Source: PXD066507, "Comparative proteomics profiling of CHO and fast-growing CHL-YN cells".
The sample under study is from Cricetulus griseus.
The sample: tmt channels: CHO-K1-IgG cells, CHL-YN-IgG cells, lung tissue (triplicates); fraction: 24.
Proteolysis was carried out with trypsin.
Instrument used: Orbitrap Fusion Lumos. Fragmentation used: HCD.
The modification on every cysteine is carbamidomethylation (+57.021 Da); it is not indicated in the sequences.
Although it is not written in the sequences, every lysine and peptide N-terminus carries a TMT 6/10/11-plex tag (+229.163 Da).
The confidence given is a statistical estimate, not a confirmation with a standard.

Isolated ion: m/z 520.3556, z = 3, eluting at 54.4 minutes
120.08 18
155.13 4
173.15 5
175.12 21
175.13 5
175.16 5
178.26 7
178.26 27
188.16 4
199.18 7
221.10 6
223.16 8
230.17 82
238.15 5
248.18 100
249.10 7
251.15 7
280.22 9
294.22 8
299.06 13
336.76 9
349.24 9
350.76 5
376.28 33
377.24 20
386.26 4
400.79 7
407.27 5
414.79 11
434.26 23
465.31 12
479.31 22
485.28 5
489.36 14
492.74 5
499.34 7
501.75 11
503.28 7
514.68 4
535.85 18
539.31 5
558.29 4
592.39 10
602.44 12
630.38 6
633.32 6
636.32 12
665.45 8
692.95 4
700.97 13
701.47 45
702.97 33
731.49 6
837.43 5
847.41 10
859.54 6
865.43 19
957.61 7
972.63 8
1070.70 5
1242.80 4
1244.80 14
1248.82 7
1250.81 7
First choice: KLQELLK
Match confidence: 80%
Next best: KLQELIK 15%
I/L variants: identical fragment masses.
What each peak is, assuming the first: 376.28 y1, 489.36 y2, 602.44 y3, 731.49 y4, 859.54 y5, 972.63 y6, 294.22 b1++, 350.76 b2++, 414.79 b3++, 957.61 b4, 479.31 b4++, 1070.70 b5, 535.85 b5++, 592.39 b6++, 514.68 parent-NH3+++, 230.17 tag ion